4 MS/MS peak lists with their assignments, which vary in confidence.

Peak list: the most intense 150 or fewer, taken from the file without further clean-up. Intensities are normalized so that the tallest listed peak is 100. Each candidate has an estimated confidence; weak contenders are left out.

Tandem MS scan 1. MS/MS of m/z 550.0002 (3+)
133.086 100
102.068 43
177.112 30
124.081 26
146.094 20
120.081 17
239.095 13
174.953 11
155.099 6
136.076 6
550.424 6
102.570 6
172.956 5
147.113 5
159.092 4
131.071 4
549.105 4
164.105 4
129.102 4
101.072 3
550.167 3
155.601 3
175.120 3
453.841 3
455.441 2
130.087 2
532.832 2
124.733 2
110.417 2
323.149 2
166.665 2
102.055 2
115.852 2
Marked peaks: nothing assigned
Matches: unassigned

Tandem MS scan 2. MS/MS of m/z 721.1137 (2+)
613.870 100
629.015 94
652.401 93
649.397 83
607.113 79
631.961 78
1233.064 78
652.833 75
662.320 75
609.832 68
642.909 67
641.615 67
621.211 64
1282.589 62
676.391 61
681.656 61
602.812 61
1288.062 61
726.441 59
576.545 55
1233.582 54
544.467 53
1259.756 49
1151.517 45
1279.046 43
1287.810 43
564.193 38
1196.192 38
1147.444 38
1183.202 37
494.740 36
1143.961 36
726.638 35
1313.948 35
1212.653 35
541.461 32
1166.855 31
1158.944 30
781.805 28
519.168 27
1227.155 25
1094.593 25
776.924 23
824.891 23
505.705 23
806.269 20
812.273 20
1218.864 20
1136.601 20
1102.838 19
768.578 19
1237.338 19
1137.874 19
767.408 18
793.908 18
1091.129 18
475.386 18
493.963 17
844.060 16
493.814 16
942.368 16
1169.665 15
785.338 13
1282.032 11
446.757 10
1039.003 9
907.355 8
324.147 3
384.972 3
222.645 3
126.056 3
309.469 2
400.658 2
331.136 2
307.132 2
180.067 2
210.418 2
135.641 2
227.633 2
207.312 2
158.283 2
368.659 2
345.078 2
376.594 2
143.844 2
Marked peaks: nothing assigned
Matches: no reliable match

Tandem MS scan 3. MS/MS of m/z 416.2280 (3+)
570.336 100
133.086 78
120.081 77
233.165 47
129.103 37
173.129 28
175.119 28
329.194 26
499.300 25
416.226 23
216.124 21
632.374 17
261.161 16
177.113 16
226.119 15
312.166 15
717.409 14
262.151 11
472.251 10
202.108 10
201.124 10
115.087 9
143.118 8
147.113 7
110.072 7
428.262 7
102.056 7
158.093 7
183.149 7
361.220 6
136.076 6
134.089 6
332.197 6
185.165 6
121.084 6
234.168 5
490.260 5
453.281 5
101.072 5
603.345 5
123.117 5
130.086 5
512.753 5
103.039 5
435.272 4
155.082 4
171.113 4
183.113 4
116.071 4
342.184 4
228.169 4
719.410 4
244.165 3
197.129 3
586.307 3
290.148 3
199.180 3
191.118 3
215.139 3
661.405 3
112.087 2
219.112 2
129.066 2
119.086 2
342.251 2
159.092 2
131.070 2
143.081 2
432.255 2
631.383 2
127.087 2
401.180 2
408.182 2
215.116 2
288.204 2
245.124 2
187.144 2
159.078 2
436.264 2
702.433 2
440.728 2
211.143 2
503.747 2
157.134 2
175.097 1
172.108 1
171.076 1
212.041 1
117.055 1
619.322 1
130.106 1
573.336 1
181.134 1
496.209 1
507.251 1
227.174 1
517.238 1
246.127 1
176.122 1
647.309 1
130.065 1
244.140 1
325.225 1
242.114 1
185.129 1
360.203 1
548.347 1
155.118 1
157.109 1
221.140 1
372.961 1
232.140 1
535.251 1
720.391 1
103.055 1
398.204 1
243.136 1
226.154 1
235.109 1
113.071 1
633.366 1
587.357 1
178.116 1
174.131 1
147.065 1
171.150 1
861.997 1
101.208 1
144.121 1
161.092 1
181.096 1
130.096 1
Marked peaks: nothing assigned
Matches: no peptide assigned

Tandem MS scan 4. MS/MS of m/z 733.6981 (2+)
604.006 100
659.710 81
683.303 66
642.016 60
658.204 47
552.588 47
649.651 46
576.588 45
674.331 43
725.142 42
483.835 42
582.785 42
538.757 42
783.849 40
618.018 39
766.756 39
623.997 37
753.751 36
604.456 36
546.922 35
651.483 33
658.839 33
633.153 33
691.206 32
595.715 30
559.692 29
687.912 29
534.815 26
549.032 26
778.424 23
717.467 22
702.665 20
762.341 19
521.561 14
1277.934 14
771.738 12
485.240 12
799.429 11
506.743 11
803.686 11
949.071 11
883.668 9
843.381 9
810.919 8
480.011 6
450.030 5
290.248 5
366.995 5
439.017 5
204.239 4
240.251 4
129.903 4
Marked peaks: nothing assigned
Matches: unassigned

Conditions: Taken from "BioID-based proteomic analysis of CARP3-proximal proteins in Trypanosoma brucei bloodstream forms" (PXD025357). The sample was taken from Trypanosoma brucei. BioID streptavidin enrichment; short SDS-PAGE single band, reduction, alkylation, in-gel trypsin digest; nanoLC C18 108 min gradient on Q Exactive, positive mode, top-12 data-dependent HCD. The protein sample was treated with trypsin for digestion. The mass spectrometer was Q Exactive. Fragment m/z values are singly charged equivalents where a charge could be assigned, and as recorded otherwise.